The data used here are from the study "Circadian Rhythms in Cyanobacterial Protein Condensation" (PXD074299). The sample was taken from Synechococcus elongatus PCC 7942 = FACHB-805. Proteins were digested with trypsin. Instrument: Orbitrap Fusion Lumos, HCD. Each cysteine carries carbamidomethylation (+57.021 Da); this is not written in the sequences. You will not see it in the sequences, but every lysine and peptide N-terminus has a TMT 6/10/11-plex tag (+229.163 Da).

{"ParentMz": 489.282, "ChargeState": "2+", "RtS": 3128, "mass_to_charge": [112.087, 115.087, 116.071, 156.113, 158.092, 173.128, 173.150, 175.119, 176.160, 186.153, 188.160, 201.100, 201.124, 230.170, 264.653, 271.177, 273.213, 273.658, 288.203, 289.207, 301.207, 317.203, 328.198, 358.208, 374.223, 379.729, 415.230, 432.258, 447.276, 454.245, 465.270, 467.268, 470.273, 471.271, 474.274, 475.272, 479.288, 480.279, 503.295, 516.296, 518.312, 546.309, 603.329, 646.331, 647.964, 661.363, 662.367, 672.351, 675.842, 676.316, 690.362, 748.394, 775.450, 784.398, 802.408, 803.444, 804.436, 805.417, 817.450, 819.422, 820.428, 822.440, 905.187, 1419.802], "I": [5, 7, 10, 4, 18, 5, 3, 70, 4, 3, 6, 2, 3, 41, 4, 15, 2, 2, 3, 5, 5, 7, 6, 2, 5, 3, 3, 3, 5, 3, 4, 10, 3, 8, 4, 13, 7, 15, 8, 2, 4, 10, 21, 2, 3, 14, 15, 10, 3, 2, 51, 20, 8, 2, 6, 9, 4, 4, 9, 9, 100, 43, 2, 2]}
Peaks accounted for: 175.119 y1 +R; 288.203 y2 +L; 432.258 y4 +GS; 503.295 y5 +A; 661.363 y7 +GT; 317.203 b1 +S; 374.223 b2 +G; 475.272 b3 +T; 546.309 b4 +A; 603.329 b5 +G; 690.362 b6 +S; 803.444 b7 +L; 158.092 y1-NH3; 271.177 y2-NH3; 358.208 y3-NH3; 415.230 y4-NH3; 672.351 b6-H2O; 289.207 a1; 447.276 a3; 518.312 a4; 662.367 a6; 775.450 a7; 480.279 prec-H2O(2+); 173.128 internal SL-CO; 201.124 internal SL; 112.087 imm R-NH3; 230.170 intact tag; 804.436 b7 isotope
Top hit: SGTAGSLR
Certainty: firm, 99%
PTMs: only the fixed ones | Elemental formula: C37[13C]4H73N12[15N]O14 | Theoretical neutral mass: 976.5504 Da | Share of listed intensity explained: 54% | Cleavages seen: 7 of 7 | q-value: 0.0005 | Order not fixed by the main ion series: none